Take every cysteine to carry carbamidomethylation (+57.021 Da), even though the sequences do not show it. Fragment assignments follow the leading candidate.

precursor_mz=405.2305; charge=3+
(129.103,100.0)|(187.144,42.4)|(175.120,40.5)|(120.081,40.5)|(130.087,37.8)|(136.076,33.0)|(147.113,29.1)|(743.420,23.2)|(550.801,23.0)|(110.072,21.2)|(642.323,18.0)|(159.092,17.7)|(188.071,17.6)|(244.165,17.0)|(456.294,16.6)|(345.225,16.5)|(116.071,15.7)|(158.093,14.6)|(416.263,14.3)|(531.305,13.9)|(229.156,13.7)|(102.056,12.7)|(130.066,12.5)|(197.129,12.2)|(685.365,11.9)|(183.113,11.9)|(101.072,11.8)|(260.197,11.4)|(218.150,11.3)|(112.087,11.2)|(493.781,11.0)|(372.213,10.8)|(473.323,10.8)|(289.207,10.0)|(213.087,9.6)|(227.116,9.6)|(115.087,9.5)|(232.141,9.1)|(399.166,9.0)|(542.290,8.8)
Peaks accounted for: 175.120 -> y(1), 345.225 -> y(3), 743.420 -> y(7), 372.213 -> y(7) 2+, 493.781 -> y(9) 2+, 550.801 -> y(10) 2+, 158.093 -> y(1)-NH3, 542.290 -> y(10)-NH3 2+, 112.087 -> immonium R-NH3, 120.081 -> immonium F
Suggested sequence: LNSRPPGFGLR [almost certain, 99%]
Modifications: none; Theoretical neutral mass: 1212.6727 Da; Error: -2.5 ppm; Backbone bonds with an ion: 5 of 10; Source protein: Small ribosomal subunit protein uS5m (mrps5, Q1K548); Position in protein: 399-409; Taxon: Neurospora crassa; Order taken from the database: S3-R4, P5-F8, G9-L10

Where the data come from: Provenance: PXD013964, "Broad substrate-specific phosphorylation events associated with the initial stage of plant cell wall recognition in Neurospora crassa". Taxonomy: Neurospora crassa. Sample details: strain: FGSC 2489; genotype: wild type; medium: Vogel's salts, pre-grown on 2% sucrose; treatment: D-galacturonic acid + L-rhamnose; dose: 1 mM each; time: 2 minute. Protease for the digest: trypsin. Measured on Q Exactive.